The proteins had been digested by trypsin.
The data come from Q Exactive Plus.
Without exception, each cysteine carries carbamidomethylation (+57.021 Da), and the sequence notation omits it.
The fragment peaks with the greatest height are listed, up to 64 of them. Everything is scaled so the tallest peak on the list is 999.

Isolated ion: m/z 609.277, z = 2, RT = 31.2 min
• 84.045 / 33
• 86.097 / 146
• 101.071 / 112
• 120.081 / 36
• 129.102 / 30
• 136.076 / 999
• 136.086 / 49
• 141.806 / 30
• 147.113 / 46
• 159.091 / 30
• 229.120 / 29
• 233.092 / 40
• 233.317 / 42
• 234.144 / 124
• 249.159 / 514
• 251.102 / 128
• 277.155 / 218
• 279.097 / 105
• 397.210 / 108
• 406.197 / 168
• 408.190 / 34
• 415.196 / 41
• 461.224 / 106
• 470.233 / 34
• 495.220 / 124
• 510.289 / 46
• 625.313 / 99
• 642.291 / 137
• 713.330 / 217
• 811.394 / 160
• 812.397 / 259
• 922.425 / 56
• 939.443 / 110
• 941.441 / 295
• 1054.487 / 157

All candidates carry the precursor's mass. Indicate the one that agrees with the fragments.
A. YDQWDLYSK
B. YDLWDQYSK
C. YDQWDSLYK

A (YDQWDLYSK).

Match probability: 99%
Assignments: [(84.045, "imm Q-17"), (86.097, "imm L/I"), (101.071, "imm Q"), (129.102, "y1-18"), (136.076, "imm Y"), (147.113, "y1"), (159.091, "imm W"), (234.144, "y2"), (249.159, "internal-LY-28"), (251.102, "a2"), (277.155, "internal-LY"), (279.097, "b2"), (397.210, "y3"), (406.197, "y6^2+"), (415.196, "internal-WDL"), (461.224, "y7-18^2+"), (470.233, "y7^2+"), (510.289, "y4"), (625.313, "y5"), (811.394, "y6"), (922.425, "y7-17"), (939.443, "y7"), (1054.487, "y8")]